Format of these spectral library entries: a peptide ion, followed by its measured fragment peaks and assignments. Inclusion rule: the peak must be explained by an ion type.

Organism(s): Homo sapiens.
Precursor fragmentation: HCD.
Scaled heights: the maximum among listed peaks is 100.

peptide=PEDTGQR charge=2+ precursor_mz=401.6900
112.088 2 imm. R-NH3
158.094 5 y1-NH3
175.121 23 y1
186.089 2 int GQ
199.110 46 a2
217.083 2 int DT
227.105 16 b2
269.127 2 int TGQ-H2O
286.153 3 y2-NH3
287.137 2 int TGQ
303.181 3 y2
342.134 7 b3
343.173 4 y3-NH3
360.203 14 y3
392.687 5 parent-H2O^2+
443.239 4 y4-H2O
444.225 7 y4-NH3
461.252 100 y4
558.269 8 y5-H2O
559.256 7 y5-NH3
576.280 79 y5
687.313 14 y6-H2O
705.323 58 y6
Chance of being right: 99%